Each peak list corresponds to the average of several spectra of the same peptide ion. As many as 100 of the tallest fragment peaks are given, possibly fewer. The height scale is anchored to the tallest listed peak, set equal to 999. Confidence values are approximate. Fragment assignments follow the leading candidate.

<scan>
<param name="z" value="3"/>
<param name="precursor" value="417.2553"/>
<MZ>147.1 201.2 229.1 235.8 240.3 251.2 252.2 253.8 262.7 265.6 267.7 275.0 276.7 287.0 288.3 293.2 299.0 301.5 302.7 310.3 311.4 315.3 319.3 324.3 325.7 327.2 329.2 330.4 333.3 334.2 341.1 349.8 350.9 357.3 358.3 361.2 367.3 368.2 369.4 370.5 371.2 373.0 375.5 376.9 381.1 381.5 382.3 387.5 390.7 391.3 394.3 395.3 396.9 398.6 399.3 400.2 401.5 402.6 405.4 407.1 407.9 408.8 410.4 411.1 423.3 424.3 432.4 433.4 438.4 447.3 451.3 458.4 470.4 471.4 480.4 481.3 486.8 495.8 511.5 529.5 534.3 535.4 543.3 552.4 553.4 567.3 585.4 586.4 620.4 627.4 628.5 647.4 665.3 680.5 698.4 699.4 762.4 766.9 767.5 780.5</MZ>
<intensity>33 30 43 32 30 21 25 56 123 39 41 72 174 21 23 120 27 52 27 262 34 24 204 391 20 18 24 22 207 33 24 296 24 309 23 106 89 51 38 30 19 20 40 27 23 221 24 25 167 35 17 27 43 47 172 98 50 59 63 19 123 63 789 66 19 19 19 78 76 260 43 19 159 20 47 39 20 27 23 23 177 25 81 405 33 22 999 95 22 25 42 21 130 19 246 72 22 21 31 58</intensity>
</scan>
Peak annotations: 147.1: y1, 251.2: b2, 276.7: b5(2+), 293.2: y5(2+), 310.3: a3, 324.3: b6-H2O(2+), 333.3: b6(2+), 349.8: y6(2+), 357.3: y3, 358.3: y3 M+1, 390.7: b7(2+), 447.3: b8(2+), 451.3: b4, 470.4: y4, 471.4: y4 M+1, 534.3: b5-H2O, 535.4: b5-H2O M+1, 552.4: b5 or b10(2+), 585.4: y5, 586.4: y5 M+1, 665.3: b6, 698.4: y6, 699.4: y6 M+1, 780.5: b7
Match: IHSITIDLPIK
Match confidence: confident
Modifications: none; Elemental formula: C58H100N14O16; Protein's organism: Schizosaccharomyces pombe; Residues whose order the peaks leave open: I1-H2, S3-I4, P9-I10

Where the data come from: Source species: Schizosaccharomyces pombe. Precursor fragmentation: CID. Fragment tolerance: 0.5 m/z.